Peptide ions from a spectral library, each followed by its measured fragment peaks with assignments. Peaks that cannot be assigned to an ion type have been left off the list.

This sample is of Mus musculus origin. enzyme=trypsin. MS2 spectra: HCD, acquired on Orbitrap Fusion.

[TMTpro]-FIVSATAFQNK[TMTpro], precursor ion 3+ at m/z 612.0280
BEGIN PEAKS
101.071=7 [immonium Q];
120.081=100 [immonium F];
305.216=17 [tag ion];
451.321=41 [y1];
452.284=5 [b1];
548.338=11 [y2-NH3];
565.365=88 [b2];
664.435=36 [b3];
676.394=4 [y3-NH3];
693.420=3 [y3];
751.470=6 [b4];
840.497=3 [y4];
905.542=3 [b6-H2O];
923.555=3 [b6]
END PEAKS
Probability: 99%

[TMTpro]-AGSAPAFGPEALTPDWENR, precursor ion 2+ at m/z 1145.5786
BEGIN PEAKS
175.119=49 [y1];
289.162=25 [y2];
305.216=36 [tag ion];
376.252=26 [b1];
520.307=58 [b3];
591.345=73 [b4];
604.285=100 [y4];
759.434=40 [b6];
816.364=25 [y6];
906.495=23 [b7];
1384.641=29 [y12]
END PEAKS
Probability: 99%

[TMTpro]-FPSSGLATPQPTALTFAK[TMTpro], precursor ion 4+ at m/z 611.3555
BEGIN PEAKS
120.081=65 [immonium F];
181.098=12 [int TP-H2O];
198.124=13 [int PQ-CO];
199.108=12 [int TP];
226.119=37 [int PQ];
252.134=15 [int ATP-H2O];
270.146=21 [int ATP];
305.215=21 [tag ion];
383.229=11 [int LATP];
424.290=13 [a1];
451.322=98 [y1];
452.285=90 [b1];
522.360=72 [y2];
567.844=10 [y8-H2O++];
576.857=12 [y8++];
618.359=14 [b3-H2O];
669.429=42 [y3];
762.412=25 [b5-H2O];
770.474=22 [y4];
780.424=100 [b5];
883.560=15 [y5];
893.512=24 [b6];
1065.595=14 [b8];
1152.691=20 [y8];
1290.706=9 [b10]
END PEAKS
Probability: 99%

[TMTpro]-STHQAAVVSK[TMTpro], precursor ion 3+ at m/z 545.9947
BEGIN PEAKS
101.071=14 [immonium Q];
110.071=12 [immonium H];
315.681=34 [b3++];
379.710=75 [b4++];
415.230=100 [b5++];
450.749=37 [b6++];
451.321=36 [y1];
538.352=30 [y2];
637.420=30 [y3]
END PEAKS
Probability: 99%